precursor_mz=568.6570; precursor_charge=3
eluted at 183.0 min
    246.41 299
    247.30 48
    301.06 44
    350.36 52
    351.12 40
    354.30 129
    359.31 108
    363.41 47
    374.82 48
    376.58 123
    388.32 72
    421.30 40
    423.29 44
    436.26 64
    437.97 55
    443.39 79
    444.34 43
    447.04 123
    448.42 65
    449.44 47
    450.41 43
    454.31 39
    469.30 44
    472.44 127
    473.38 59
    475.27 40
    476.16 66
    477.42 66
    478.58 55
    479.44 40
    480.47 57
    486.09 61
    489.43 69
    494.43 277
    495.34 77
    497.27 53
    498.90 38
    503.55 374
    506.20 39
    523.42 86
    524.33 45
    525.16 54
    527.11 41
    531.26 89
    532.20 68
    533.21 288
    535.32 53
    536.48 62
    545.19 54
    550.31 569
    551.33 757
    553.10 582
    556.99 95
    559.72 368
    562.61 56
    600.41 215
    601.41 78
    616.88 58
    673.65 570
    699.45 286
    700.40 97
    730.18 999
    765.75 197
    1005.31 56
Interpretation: [TMT6plex]-ESVMDTLVQILAR
Probability correct: 99%
Formula: C71[13C]4H131N18[15N]O23S
Explained intensity: 49%
Protein match: Deoxyribonuclease-1-like 1 (Dnase1l1, Q9D7J6)
Measured neutral mass: 1702.949 Da
Fragment assignments:
m/z 246.41: y2
m/z 472.44: y4
m/z 600.41: y5
m/z 699.45: y6
m/z 350.36: y6^2+
m/z 447.04: b6^2+
m/z 503.55: b7^2+
m/z 553.10: b8^2+
m/z 616.88: b9^2+
m/z 730.18: b11^2+
m/z 765.75: b12^2+
m/z 494.43: b7-H2O^2+
m/z 359.31: y3 or b1
m/z 673.65: y12^2+ or b10^2+
m/z 601.41: y5 isotope
m/z 700.40: y6 isotope

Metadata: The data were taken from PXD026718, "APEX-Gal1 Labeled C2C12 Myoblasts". The sample was taken from Mus musculus. Sample conditions: strain: C2C12; material: myoblast cells; treatment: APEX-galectin-1 proximity labeling; extract: streptavidin enrichment of biotinylated proteins. The proteins underwent trypsin digestion. Spectra from Orbitrap Fusion, fragmentation method CID. Low-resolution MS/MS; allow 0.5 m/z on fragment masses.